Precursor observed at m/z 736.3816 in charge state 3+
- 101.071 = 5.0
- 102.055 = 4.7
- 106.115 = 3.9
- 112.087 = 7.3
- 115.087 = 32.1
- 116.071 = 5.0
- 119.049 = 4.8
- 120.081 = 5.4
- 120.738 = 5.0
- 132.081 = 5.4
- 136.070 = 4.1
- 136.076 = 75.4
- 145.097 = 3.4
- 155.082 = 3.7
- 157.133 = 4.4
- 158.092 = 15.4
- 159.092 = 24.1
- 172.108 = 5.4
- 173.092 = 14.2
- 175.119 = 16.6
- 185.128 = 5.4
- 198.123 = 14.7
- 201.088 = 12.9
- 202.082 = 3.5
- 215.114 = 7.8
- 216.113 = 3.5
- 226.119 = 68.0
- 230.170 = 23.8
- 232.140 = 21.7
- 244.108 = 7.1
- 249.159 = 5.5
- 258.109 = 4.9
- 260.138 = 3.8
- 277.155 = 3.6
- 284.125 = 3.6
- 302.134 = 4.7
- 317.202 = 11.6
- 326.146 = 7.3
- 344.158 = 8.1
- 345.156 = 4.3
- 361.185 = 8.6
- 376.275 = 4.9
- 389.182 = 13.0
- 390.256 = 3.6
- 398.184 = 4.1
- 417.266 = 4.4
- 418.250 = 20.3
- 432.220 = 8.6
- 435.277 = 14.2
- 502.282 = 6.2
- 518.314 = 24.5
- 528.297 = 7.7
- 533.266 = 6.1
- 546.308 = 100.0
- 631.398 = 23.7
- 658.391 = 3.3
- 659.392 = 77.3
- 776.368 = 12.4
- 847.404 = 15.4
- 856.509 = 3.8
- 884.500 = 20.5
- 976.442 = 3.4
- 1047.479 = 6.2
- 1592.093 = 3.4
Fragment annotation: 175.119 = y1 | 232.140 = y2 | 361.185 = y3 | 432.220 = y4 | 533.266 = y5 | 776.368 = y7 | 847.404 = y8 | 976.442 = y9 | 1047.479 = y10 | 317.202 = b1 | 418.250 = b2 | 546.308 = b3 | 659.392 = b4 | 884.500 = b6 | 158.092 = y1-NH3 | 215.114 = y2-NH3 | 344.158 = y3-NH3 | 528.297 = b3-H2O | 390.256 = a2 | 518.314 = a3 | 631.398 = a4 | 856.509 = a6 | 145.097 = internal TA-CO | 155.082 = internal TA-H2O | 157.133 = internal LA-CO | 173.092 = internal TA | 185.128 = internal LA | 198.123 = internal PQ-CO | 201.088 = internal AE | 216.113 = internal GW-CO | 226.119 = internal PQ | 244.108 = internal GW | 249.159 = internal YL-CO | 258.109 = internal EAG | 277.155 = internal YL | 284.125 = internal TAE-H2O | 302.134 = internal TAE | 345.156 = internal GWT | 389.182 = internal PQY | 101.071 = Q immonium | 102.055 = E immonium | 112.087 = R-NH3 immonium | 136.076 = Y immonium | 159.092 = W immonium | 230.170 = tag ion
Peptide call: [TMT6plex]-STQIPQYLAEAGWTAEGR
Conf.: 99%
Modifications: a TMT 6/10/11-plex tag on the N-terminus
Molecular formula: C95[13C]4H152N25[15N]O31
Calculated mass: 2206.1221 Da
Precursor mass error: +0.4 ppm
Intensity explained: 85%
Cleavages seen: 14 of 17
Protein's organism: Homo sapiens

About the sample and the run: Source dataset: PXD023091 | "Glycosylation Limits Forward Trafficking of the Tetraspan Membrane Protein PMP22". The sample was sourced from Homo sapiens. Conditions of this sample: strain: HEK293; material: cell lysate; treatment: anti-myc co-immunoprecipitation (PMP22 bait); extract: anti-myc immunoprecipitate; method: TMT 6-plex, MudPIT LC-MS/MS. Enzyme used for proteolysis: trypsin. The fragmentation method was HCD.